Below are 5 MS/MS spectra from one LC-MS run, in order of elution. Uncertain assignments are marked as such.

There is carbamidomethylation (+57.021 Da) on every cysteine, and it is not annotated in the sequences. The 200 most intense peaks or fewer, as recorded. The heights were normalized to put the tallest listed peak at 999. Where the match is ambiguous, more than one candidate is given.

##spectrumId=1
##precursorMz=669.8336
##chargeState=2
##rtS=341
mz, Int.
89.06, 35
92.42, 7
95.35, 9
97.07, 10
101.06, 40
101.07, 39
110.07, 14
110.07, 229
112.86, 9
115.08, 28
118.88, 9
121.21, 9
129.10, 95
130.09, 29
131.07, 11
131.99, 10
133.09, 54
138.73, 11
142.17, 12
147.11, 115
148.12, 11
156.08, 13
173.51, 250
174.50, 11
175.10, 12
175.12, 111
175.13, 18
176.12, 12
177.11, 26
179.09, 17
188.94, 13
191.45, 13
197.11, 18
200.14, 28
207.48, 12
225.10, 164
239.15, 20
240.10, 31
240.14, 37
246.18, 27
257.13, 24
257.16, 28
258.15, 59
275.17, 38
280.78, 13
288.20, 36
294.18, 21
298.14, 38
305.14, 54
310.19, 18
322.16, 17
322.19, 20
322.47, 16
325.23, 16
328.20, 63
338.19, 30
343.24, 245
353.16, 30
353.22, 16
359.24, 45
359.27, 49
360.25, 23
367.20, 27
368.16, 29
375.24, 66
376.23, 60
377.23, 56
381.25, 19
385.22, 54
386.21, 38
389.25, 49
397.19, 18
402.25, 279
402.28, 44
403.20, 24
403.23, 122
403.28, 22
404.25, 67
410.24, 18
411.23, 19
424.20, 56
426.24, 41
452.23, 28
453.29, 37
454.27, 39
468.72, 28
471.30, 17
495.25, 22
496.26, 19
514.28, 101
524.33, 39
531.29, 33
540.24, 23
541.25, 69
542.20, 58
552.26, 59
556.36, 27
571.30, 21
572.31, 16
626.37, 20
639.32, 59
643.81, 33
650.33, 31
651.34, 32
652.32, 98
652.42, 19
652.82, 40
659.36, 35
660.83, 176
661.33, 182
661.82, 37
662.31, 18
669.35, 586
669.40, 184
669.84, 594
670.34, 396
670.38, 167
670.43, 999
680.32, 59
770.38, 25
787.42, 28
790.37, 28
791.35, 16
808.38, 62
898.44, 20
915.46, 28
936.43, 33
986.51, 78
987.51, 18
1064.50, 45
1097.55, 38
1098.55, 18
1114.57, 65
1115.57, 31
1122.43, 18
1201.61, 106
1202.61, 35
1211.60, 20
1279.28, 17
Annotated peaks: 147.11 [y1 +K], 275.17 [y2 +Q], 403.23 [y3 +Q], 531.29 [y4 +Q], 659.36 [y5 +Q], 787.42 [y6 +Q], 986.51 [y8 +AQ], 1114.57 [y9 +Q], 1201.61 [y10 +S], 225.10 [b2 +HS], 353.16 [b3 +Q], 424.20 [b4 +A], 552.26 [b5 +Q], 680.32 [b6 +Q], 808.38 [b7 +Q], 936.43 [b8 +Q], 468.72 [b8^2], 1064.50 [b9 +Q], 129.10 [y1-18], 130.09 [y1-17], 257.16 [y2-18], 258.15 [y2-17], 385.22 [y3-18], 386.21 [y3-17], 770.38 [y6-17], 1097.55 [y9-17], 662.31 [b6-18], 790.37 [b7-18], 791.35 [b7-17], 197.11 [a2], 660.83 [parent-18^2], 661.33 [parent-17^2], 669.84 [parent^2], 101.07 [Imm-Q], 110.07 [Imm-H], 148.12 [y1 M+1], 661.82 [parent-17^2 M+1], 670.34 [parent^2 M+1], 987.51 [y8 M+1], 1098.55 [y9-17 M+1], 1115.57 [y9 M+1], 1202.61 [y10 M+1]
Proposed sequence: HSQAQQQQQQK
Confidence: 99%
Other contenders: nothing close
Formula: C53H87N21O20
Order taken from the database: none

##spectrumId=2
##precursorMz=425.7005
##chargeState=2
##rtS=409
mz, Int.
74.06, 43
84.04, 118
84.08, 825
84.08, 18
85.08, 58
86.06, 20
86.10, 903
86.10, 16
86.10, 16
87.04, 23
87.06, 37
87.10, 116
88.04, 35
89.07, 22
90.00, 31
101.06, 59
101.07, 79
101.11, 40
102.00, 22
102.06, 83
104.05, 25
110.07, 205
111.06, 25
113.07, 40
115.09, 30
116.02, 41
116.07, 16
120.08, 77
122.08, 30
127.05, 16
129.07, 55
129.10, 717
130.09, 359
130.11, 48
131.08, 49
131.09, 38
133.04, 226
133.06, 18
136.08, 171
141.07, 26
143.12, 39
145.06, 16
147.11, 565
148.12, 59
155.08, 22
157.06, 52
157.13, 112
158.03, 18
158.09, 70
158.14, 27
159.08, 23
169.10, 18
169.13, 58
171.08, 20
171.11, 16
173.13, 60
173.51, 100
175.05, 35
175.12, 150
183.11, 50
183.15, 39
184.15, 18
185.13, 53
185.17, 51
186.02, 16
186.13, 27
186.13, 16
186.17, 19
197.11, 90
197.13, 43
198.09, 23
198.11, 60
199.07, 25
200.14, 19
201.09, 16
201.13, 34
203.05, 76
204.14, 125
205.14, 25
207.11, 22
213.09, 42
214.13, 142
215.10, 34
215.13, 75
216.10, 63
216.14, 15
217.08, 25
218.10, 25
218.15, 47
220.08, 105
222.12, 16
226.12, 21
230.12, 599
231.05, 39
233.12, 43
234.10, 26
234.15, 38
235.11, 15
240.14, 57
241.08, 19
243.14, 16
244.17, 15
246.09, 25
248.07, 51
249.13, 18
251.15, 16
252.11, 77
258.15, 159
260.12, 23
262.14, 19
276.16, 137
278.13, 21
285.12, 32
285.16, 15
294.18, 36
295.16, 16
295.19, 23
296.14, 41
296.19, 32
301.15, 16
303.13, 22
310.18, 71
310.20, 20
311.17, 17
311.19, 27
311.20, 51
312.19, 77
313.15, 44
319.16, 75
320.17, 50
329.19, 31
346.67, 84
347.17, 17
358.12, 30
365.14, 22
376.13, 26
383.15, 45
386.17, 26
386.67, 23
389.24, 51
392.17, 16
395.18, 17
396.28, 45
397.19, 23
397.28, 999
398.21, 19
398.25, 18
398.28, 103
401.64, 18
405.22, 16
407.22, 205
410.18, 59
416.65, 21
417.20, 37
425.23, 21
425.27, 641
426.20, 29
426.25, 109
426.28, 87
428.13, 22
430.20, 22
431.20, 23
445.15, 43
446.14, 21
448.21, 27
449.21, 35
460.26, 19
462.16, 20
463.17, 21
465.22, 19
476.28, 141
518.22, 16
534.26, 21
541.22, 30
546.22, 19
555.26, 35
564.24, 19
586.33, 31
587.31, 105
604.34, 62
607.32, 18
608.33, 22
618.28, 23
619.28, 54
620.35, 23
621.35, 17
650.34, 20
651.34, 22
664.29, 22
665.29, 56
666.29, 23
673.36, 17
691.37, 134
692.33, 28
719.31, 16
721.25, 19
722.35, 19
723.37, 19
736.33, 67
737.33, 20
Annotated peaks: 147.11 [y1 +K], 310.18 [y2 +Y], 555.26 [y4 +NM], 692.33 [y5 +H], 346.67 [y5^2], 397.19 [y6^2 +T], 159.08 [b2 +GT], 296.14 [b3 +H], 410.18 [b4 +N], 541.22 [b5 +M], 129.10 [y1-18], 130.09 [y1-17], 141.07 [b2-18], 278.13 [b3-18], 392.17 [b4-18], 131.08 [a2], 74.06 [Imm-T], 84.08 [Imm-K-17], 87.06 [Imm-N], 101.11 [Imm-K], 104.05 [Imm-M], 110.07 [Imm-H], 136.08 [Imm-Y], 85.08 [Imm-K-17 M+1], 130.11 [y1-18 M+1], 131.09 [y1-17 M+1], 148.12 [y1 M+1], 311.19 [y2 M+1], 347.17 [y5^2 M+1]
Proposed sequence: GTHNMYK
Confidence: 30%
Other contenders: anything else (confidence 70%)

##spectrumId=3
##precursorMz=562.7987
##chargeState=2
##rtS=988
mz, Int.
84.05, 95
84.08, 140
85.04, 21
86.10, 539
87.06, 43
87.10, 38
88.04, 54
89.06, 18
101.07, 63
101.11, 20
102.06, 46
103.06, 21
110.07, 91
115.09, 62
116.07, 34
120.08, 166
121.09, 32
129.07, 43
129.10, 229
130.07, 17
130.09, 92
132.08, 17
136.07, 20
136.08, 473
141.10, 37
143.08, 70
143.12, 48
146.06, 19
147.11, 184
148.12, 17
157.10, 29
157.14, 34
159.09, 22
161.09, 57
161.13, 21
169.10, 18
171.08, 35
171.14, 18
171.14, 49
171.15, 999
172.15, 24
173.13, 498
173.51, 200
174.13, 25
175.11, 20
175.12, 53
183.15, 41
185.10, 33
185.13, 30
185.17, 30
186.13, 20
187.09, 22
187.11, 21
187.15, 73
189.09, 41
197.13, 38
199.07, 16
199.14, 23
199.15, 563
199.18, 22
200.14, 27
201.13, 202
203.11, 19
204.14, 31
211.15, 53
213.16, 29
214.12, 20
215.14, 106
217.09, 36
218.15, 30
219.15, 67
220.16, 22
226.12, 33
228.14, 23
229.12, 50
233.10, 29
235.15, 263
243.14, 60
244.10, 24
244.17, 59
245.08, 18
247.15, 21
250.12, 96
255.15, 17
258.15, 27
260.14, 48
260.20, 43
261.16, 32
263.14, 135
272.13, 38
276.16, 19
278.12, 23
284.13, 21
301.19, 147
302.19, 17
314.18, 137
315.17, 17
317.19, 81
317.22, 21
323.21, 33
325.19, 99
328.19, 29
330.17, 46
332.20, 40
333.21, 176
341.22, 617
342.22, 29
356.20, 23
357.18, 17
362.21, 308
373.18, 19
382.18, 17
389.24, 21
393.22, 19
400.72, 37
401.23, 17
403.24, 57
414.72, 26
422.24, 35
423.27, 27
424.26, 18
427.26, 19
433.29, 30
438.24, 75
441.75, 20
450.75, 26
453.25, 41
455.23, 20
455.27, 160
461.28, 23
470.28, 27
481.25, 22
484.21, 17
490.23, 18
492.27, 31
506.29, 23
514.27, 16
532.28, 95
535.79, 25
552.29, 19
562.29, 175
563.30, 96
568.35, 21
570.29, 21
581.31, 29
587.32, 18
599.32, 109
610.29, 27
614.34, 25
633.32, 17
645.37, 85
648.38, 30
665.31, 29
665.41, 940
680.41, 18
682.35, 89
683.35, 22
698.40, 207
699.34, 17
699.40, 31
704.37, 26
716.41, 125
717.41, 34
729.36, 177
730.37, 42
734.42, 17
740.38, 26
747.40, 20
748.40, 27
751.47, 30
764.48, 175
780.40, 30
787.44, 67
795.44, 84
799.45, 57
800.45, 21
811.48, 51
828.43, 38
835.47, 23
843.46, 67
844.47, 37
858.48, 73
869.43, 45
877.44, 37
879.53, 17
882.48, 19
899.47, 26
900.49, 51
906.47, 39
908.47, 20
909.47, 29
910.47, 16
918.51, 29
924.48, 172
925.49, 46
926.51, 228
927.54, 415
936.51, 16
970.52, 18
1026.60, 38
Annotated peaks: 147.11 [y1 +K], 260.20 [y2 +L], 423.27 [y3 +Y], 682.35 [y6 +GSD], 795.44 [y7 +L], 924.48 [y8 +E], 201.13 [b2 +TV], 330.17 [b3 +E], 129.10 [y1-18], 130.09 [y1-17], 906.47 [y8-18], 173.13 [a2], 84.05 [Imm-E-18], 84.08 [Imm-K-17], 86.10 [Imm-L/I], 88.04 [Imm-D], 101.11 [Imm-K], 102.06 [Imm-E], 136.08 [Imm-Y], 87.10 [Imm-L/I M+1], 148.12 [y1 M+1], 174.13 [a2 M+1], 683.35 [y6 M+1], 925.49 [y8 M+1]
Proposed sequence: TVELGSDYLK
Confidence: 70%
Other contenders: anything else (confidence 30%)

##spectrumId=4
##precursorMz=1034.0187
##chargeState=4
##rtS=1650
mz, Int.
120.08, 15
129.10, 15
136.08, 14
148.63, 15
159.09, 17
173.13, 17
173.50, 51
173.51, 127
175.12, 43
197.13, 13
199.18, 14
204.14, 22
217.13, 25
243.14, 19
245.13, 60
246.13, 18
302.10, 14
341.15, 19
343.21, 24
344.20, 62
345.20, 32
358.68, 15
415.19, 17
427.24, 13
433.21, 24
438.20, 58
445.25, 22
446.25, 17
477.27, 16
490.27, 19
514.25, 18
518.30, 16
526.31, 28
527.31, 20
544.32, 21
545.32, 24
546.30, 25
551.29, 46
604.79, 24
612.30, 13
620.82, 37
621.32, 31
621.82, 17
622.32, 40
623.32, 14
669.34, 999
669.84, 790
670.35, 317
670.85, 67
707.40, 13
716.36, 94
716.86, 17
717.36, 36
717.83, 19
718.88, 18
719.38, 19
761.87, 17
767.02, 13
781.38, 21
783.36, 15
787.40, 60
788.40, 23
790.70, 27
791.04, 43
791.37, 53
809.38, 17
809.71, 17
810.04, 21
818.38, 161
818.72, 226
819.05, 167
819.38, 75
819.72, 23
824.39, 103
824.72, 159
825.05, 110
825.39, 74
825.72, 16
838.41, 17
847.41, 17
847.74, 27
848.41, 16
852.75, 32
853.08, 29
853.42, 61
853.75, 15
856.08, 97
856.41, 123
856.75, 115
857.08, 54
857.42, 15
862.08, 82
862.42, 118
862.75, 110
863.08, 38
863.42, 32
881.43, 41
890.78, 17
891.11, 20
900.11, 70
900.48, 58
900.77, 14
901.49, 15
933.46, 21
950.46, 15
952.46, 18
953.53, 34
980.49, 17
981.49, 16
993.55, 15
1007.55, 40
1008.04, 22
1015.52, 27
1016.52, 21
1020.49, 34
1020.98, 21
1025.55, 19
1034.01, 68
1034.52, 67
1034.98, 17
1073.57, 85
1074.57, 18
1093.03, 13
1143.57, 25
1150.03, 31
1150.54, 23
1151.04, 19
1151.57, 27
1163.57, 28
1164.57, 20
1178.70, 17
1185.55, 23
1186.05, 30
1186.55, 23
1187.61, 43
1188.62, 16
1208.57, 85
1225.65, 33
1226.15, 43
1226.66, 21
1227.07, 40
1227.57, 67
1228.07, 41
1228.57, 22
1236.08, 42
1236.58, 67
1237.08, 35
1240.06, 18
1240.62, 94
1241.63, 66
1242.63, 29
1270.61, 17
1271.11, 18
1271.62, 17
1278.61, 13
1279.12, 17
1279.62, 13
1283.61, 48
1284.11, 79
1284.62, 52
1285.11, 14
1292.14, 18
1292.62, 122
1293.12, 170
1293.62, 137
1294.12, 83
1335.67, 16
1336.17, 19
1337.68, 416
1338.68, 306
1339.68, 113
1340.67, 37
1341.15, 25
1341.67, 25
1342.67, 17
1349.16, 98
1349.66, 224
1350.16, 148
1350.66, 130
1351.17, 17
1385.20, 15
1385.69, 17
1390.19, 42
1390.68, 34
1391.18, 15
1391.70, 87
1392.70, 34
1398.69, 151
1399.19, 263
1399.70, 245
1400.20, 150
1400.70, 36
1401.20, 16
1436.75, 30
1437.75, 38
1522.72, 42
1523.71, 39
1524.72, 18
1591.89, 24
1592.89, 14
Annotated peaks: 175.12 [y1 +R], 490.27 [y4 +TVD], 716.36 [y6 +PE], 358.68 [y6^2], 787.40 [y7 +A], 900.48 [y8 +L], 1015.52 [y9 +D], 1143.57 [y10 +Q], 1240.62 [y11 +P], 620.82 [y11^2], 1337.68 [y12 +P], 669.34 [y12^2], 1436.75 [y13 +V], 718.88 [y13^2], 302.10 [b3 +N(deam)GE], 415.19 [b4 +L], 514.25 [b5 +V], 881.43 [b8 +MHV], 980.49 [b9 +V], 716.86 [b13^2], 781.38 [b14^2 +E], 1020.49 [b19^2], 1150.03 [b22^2 +SGD], 767.02 [b22^3], 1185.55 [b23^2 +A], 790.70 [b23^3], 1236.08 [b24^2 +T], 824.39 [b24^3], 1292.62 [b25^2 +L], 862.08 [b25^3], 1349.16 [b26^2 +I], 1398.69 [b27^2 +V], 612.30 [y11-17^2], 1227.07 [b24-18^2], 1227.57 [b24-17^2], 1283.61 [b25-18^2], 1390.19 [b27-17^2], 1034.01 [parent^4], 197.13 [internal-VP], 243.14 [internal-EL], 341.15 [internal-PQD], 438.20 [internal-PPQD], 551.29 [internal-PPQDL], 622.32 [internal-PPQDLA], 621.32 [y11^2 M+1], 621.82 [y11^2 M+2], 623.32 [internal-PPQDLA M+1], 669.84 [y12^2 M+1], 670.35 [y12^2 M+2], 670.85 [y12^2 M+3], 717.36 [y6 M+1], 719.38 [y13^2 M+1], 788.40 [y7 M+1], 791.04 [b23^3 M+1], 791.37 [b23^3 M+2], 824.72 [b24^3 M+1], 825.05 [b24^3 M+2], 825.39 [b24^3 M+3], 862.42 [b25^3 M+1], 862.75 [b25^3 M+2], 863.08 [b25^3 M+3], 981.49 [b9 M+1], 1016.52 [y9 M+1], 1020.98 [b19^2 M+1], 1150.54 [b22^2 M+1], 1151.04 [b22^2 M+2], 1186.05 [b23^2 M+1], 1186.55 [b23^2 M+2], 1228.07 [b24-17^2 M+1], 1228.57 [b24-17^2 M+2], 1236.58 [b24^2 M+1], 1237.08 [b24^2 M+2], 1241.63 [y11 M+1], 1242.63 [y11 M+2], 1284.11 [b25-18^2 M+1], 1284.62 [b25-18^2 M+2], 1285.11 [b25-18^2 M+3], 1293.12 [b25^2 M+1], 1293.62 [b25^2 M+2], 1294.12 [b25^2 M+3], 1338.68 [y12 M+1], 1339.68 [y12 M+2], 1349.66 [b26^2 M+1], 1350.16 [b26^2 M+2], 1350.66 [b26^2 M+3], 1390.68 [b27-17^2 M+1], 1391.18 [b27-17^2 M+2], 1399.19 [b27^2 M+1], 1399.70 [b27^2 M+2], 1400.20 [b27^2 M+3], 1437.75 [y13 M+1]
Proposed sequence: N(deam)GELVMHVVSEHVENAGVHSGDATLIVPPQDLAPETVDR
Confidence: 90%
Other contenders: nothing close
Formula: C177H282N50O62S
Order taken from the database: N1-E3, M6-V8, S10-V13, N15-H19, S20-D22, P34-E35, T36-D38

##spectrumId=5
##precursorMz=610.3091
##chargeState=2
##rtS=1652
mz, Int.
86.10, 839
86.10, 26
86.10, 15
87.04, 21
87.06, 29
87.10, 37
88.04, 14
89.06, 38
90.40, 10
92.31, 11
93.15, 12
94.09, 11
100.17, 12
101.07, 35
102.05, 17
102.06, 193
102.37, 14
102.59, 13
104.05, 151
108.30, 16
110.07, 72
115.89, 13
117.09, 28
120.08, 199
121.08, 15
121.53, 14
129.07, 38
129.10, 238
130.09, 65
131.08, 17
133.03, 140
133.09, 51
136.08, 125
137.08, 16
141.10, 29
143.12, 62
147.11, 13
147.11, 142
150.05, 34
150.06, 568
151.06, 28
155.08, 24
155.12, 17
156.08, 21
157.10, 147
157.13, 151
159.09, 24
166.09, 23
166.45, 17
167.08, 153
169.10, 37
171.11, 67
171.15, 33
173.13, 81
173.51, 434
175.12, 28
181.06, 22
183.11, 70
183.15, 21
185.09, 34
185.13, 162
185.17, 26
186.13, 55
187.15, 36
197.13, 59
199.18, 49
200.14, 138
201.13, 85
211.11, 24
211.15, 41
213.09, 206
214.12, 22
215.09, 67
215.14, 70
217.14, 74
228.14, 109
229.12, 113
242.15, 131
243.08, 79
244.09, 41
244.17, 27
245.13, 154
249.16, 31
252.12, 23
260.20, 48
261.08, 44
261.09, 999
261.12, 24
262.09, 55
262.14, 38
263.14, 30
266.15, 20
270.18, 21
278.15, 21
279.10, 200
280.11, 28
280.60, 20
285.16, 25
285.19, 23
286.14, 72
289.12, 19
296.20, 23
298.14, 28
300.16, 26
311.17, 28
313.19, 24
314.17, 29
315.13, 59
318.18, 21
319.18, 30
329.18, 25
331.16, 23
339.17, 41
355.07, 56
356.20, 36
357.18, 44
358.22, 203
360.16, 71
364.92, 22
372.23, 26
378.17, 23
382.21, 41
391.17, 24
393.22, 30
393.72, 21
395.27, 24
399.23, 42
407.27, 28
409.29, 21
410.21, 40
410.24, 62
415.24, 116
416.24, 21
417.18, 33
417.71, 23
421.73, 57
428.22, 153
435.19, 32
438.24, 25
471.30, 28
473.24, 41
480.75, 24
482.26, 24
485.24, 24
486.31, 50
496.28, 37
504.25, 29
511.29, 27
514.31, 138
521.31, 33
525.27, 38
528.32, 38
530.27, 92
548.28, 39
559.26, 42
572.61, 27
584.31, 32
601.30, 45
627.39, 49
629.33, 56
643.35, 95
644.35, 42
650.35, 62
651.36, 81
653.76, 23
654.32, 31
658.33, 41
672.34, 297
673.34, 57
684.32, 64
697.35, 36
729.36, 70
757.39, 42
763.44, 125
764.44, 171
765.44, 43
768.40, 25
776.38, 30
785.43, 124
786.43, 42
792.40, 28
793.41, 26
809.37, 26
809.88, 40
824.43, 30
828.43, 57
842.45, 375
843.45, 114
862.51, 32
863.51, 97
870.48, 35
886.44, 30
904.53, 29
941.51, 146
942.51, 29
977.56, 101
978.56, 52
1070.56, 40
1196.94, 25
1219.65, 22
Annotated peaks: 150.06 [y1 +M], 279.10 [y2 +E], 378.17 [y3 +V], 435.19 [y4 +G], 548.28 [y5 +L], 792.40 [y7 +PF], 185.13 [b2 +LA], 242.15 [b3 +G], 313.19 [b4 +A], 428.22 [b5 +D], 525.27 [b6 +P], 672.34 [b7 +F], 785.43 [b8 +L], 842.45 [b9 +G], 941.51 [b10 +V], 1070.56 [b11 +E], 261.09 [y2-18], 360.16 [y3-18], 417.18 [y4-18], 530.27 [y5-18], 410.21 [b5-18], 654.32 [b7-18], 824.43 [b9-18], 157.13 [a2], 285.19 [a4], 644.35 [a7], 601.30 [parent-18^2], 101.07 [internal-AG-28], 129.07 [internal-AG], 129.10 [internal-GV-28], 143.12 [internal-LG-28], 157.10 [internal-GV], 171.11 [internal-LG], 185.09 [internal-DP-28], 201.13 [internal-VE-28], 211.11 [internal-VE-18], 213.09 [internal-DP], 217.14 [internal-PF-28], 229.12 [internal-VE], 244.09 [internal-GAD], 245.13 [internal-PF], 270.18 [internal-LGV], 286.14 [internal-GVE], 315.13 [internal-AGAD], 318.18 [internal-FLG], 358.22 [internal-PFL], 399.23 [internal-LGVE], 415.24 [internal-PFLG], 473.24 [internal-DPFL], 514.31 [internal-PFLGV], 643.35 [internal-PFLGVE], 86.10 [Imm-L/I], 88.04 [Imm-D], 102.06 [Imm-E], 104.05 [Imm-M], 120.08 [Imm-F], 121.08 [Imm-F M+1], 151.06 [y1 M+1], 262.09 [y2-18 M+1], 280.11 [y2 M+1], 416.24 [internal-PFLG M+1], 673.34 [b7 M+1], 786.43 [b8 M+1], 843.45 [b9 M+1], 942.51 [b10 M+1]
Proposed sequence: LAGADPFLGVEM
Confidence: 98%
Other contenders: nothing close
Formula: C55H86N12O17S
Order taken from the database: L1-A2

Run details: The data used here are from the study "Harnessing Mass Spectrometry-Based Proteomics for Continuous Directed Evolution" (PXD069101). Species: Saccharomyces cerevisiae. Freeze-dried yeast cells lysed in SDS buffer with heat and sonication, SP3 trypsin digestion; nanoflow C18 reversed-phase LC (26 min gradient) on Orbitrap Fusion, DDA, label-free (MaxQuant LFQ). Experimental condition: method: nano C18 LC, Orbitrap Fusion DDA, label-free. Digestion enzyme: trypsin. The method of fragmentation was HCD.